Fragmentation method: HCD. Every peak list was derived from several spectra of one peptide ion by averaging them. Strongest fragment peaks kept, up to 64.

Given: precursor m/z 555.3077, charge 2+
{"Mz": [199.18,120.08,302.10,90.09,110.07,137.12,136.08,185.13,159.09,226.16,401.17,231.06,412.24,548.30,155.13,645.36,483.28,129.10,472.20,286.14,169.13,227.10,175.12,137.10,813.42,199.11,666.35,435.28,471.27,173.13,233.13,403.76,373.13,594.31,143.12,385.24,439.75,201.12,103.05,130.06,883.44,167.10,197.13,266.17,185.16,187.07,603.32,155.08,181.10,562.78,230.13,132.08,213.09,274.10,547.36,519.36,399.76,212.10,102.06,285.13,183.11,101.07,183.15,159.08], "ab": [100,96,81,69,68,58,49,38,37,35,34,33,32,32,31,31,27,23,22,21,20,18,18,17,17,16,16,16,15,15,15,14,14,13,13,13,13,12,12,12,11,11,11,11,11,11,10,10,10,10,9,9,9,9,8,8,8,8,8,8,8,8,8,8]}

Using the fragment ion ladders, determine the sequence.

For precursor m/z 555.3077 and charge 2+: neutral mass 1108.601 Da.

The y-ion series, read from the C-terminus, with a start of 19.018 (water plus a proton):
y1 155.13: +136.11 = K(+8.01)
y2 226.16: +71.03 = A
y3 412.24: +186.08 = W
y4 483.28: +71.04 = A
y? 883.44: +400.16 = a gap (residues unknown)
Subtract the last y ion from the whole peptide (MH+): 226.17 = possibly L/I + L/I

From these steps alone: [226.17][400.16]AWAK[+8.0142].

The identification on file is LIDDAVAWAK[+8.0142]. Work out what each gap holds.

Gap 226.17 -> LI (226.168)
Gap 400.16 -> DDAV (400.159)
The whole peptide comes to 1108.601 Da, against 1108.601 measured.

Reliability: 0.99
Marked peaks: 199.18 a2 | 137.12 y1-H2O | 159.09 immonium W | 226.16 y2 | 412.24 y3 | 155.13 y1 | 483.28 y4 | 883.44 y8